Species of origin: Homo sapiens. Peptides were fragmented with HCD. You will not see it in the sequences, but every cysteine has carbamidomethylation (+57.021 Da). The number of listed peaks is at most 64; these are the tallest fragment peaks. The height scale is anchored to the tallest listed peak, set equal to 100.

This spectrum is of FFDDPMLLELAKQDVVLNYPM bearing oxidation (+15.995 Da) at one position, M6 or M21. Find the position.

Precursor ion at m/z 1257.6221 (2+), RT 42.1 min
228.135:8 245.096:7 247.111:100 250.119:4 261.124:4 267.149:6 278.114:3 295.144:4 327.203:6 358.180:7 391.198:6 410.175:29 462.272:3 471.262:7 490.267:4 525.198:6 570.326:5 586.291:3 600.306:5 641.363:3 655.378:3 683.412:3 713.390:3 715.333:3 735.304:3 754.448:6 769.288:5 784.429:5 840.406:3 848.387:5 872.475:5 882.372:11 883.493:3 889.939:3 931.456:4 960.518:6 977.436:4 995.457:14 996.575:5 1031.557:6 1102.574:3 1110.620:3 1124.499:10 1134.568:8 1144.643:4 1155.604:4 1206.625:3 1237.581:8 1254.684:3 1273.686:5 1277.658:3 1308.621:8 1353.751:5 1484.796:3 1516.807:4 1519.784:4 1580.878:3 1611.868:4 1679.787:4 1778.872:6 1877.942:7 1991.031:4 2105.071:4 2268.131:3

y2 at 247.111, b7 at 882.372 and b8 at 995.457 can be matched with the modification on M6, but not with it on M21. M6 is the modified position, so the peptide reads FFDDPM(ox)LLELAKQDVVLNYPM.

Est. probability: 0.99
Marked peaks: internal LN = 228.135; internal PM(ox) = 245.096; y2 = 247.111; internal NY-CO = 250.119; internal YP = 261.124; a2 = 267.149; internal NY = 278.114; b2 = 295.144; internal VLN = 327.203; internal PM(ox)L = 358.180; internal LNY = 391.198; b3 = 410.175; internal PM(ox)LL = 471.262; internal VLNY = 490.267; b4 = 525.198; internal PM(ox)LLE = 600.306; internal PM(ox)LLEL = 713.390; b6 = 769.288; b14^2+ = 840.406; b7 = 882.372; b15^2+ = 889.939; b8-CH4SO = 931.456; b8 = 995.457; b9 = 1124.499; b19^2+ = 1134.568; y10 = 1206.625; b10 = 1237.581; y11 = 1277.658; b11 = 1308.621; y13 = 1519.784; b15 = 1778.872; b16 = 1877.942; b17 = 1991.031; b18 = 2105.071; b19 = 2268.131